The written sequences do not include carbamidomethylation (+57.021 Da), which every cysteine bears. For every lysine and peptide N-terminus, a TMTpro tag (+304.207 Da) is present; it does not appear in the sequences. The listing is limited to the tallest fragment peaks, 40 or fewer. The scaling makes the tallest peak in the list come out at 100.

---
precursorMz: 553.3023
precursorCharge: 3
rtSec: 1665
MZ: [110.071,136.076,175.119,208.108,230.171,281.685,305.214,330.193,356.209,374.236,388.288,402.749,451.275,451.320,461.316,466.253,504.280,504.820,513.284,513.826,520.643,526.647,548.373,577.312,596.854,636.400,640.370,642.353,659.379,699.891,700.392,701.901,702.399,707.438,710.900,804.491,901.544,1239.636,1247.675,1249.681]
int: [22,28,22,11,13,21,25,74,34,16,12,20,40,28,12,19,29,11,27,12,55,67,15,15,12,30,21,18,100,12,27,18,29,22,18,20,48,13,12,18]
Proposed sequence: RES[+79.9663]PPAGQK, probability 99%
Modifications: phosphorylation on S3
Theoretical neutral mass: 1656.8846 Da
Intensity explained: 45%
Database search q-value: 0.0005
Protein match: Rap1 GTPase-activating protein 1 (RAP1GAP, P47736)
Protein's organism: Homo sapiens
Neutral mass: 1656.885 Da
Stretches of unproven order: E2-S3, G7-Q8
Assigned peaks:
* 305.214 = tag ion
* 330.193 = b3-H3PO4²⁺
* 402.749 = y5²⁺
* 451.275 = y6²⁺
* 451.320 = y1
* 461.316 = b1
* 520.643 = precursor-H3PO4³⁺
* 636.400 = y3
* 659.379 = b3-H3PO4
* 707.438 = y4
* 804.491 = y5
* 901.544 = y6

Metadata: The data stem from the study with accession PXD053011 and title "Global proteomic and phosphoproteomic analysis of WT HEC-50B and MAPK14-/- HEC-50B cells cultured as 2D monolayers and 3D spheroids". The sample was sourced from Homo sapiens. Conditions of this sample: strain: HEC-50B; material: cells; time: 12 days culture; extract: phosphopeptides (Fe-NTA enrichment); mixed conditions: wild type and MAPK14 knockout, 2D monolayer and 3D spheroid; fraction: 1. Digest: trypsin. How were the spectra acquired? On Orbitrap Exploris 480, using HCD.